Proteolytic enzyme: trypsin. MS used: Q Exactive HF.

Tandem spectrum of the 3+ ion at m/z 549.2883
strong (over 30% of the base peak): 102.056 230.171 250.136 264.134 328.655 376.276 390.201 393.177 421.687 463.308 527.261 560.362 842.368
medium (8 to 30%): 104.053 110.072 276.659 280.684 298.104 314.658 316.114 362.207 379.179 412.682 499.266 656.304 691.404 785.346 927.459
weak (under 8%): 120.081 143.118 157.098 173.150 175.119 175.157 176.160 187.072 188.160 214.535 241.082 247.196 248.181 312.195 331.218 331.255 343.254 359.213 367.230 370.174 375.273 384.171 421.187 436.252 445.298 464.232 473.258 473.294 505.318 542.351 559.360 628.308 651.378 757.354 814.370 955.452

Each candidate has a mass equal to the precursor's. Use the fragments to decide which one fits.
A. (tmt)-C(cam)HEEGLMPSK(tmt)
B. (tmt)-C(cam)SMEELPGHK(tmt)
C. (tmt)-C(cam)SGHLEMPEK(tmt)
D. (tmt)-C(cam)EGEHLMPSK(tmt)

A, that is, (tmt)-C(cam)HEEGLMPSK(tmt).

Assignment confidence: 99%
Peak labels:
- y1, 376.28
- y2, 463.31
- y3, 560.36
- y3++, 280.68
- y4, 691.40
- b1, 390.20
- b2, 527.26
- b2++, 264.13
- b3, 656.30
- b3++, 328.66
- b4, 785.35
- b4++, 393.18
- b5, 842.37
- b5++, 421.69
- b6, 955.45
- y2-H2O, 445.30
- y3-H2O, 542.35
- b4-H2O++, 384.17
- b5-H2O++, 412.68
- a1, 362.21
- a2, 499.27
- a3, 628.31
- a4, 757.35
- a5, 814.37
- a6, 927.46
- int EG, 187.07
- int EEG-H2O, 298.10
- int EEG, 316.11
- E immonium, 102.06
- M immonium, 104.05
- H immonium, 110.07
- tag ion, 230.17